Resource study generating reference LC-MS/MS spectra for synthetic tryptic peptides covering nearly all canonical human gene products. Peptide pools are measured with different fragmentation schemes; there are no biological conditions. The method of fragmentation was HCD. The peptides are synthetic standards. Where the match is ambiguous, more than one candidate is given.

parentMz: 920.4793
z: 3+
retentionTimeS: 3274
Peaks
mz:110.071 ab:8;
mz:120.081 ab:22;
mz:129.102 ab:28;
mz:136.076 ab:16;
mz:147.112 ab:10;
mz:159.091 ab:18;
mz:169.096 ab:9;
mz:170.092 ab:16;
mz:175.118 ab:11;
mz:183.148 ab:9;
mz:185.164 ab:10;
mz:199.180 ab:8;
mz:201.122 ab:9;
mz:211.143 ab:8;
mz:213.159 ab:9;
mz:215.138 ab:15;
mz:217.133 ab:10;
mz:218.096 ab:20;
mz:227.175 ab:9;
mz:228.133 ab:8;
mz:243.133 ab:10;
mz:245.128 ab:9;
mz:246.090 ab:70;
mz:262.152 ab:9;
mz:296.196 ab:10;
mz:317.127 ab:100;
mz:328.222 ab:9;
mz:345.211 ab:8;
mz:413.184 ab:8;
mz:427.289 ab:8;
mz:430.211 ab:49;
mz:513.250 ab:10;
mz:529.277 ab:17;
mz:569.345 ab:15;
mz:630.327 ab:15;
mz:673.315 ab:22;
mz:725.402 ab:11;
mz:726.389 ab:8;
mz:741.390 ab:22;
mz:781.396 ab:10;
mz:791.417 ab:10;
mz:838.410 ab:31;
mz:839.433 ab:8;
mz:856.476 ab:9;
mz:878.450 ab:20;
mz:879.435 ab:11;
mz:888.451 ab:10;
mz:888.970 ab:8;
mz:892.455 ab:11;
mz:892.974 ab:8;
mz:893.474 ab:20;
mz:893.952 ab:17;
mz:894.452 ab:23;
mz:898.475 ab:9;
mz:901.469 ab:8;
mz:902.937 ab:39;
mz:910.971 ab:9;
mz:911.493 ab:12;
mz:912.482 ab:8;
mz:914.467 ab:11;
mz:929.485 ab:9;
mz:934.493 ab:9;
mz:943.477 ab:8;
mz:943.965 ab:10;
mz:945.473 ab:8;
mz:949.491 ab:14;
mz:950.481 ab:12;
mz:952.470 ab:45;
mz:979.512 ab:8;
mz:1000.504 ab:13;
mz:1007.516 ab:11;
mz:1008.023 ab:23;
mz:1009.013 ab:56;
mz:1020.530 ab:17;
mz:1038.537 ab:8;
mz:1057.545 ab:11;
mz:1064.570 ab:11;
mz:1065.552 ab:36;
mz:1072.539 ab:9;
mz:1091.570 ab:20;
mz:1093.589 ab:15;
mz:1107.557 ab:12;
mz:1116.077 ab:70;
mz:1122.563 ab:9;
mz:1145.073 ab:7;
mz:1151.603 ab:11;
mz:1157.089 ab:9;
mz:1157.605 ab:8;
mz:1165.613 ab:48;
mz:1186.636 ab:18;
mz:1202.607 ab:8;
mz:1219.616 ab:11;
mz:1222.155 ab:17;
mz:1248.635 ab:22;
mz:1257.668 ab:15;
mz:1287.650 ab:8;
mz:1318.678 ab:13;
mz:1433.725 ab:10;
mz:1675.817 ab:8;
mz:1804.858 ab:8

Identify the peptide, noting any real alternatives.
NMALVTLLVENGADVQAAAHGDFFKK (confidence 99%)

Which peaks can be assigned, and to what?
y1 147.112 | y4 569.345 | y6 741.390 | y7 878.450 | y8 949.491 | y9 1020.530 | y10 1091.570 | y11 1219.616 | y12 1318.678 | y13 1433.725 | y15++ 781.396 | y16 1675.817 | y16++ 838.410 | y17 1804.858 | y17++ 902.937 | y18++ 952.470 | y19++ 1009.013 | y20++ 1065.552 | y21++ 1116.077 | y22++ 1165.613 | y23++ 1222.155 | y24++ 1257.668 | b2 246.090 | b3 317.127 | b4 430.211 | b5 529.277 | b6 630.327 | b21++ 1038.537 | y1-H2O 129.102 | y11-NH3 1202.607 | y18-H2O++ 943.477 | y18-NH3++ 943.965 | y19-NH3++ 1000.504 | y21-NH3++ 1107.557 | y22-NH3++ 1157.089 | b4-NH3 413.184 | b7-H2O 725.402 | b7-NH3 726.389 | a2 218.096 | precursor-H2O+++ 914.467 | internal-LV-CO 185.164 | internal-LL-CO 199.180 | internal-VT 201.122 | internal-LV 213.159 | internal-TL 215.138 | internal-LL 227.175 | internal-VQ 228.133 | internal-TLL 328.222 | internal-LVTL 427.289 | immonium H 110.071 | immonium F 120.081

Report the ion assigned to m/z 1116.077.
m/z 1116.077 represents y21++, namely the last 21 residues (TLLVENGADVQAAAHGDFFKK), charge 2+.

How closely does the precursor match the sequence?
Calculated m/z: 920.4777; error: +1.8 ppm.

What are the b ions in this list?
b2, b3, b4, b5, b6 and b21.

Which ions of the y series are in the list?
y1, y4, y6, y7, y8, y9, y10, y11, y12, y13, y15, y16, y17, y18, y19, y20, y21, y22, y23 and y24.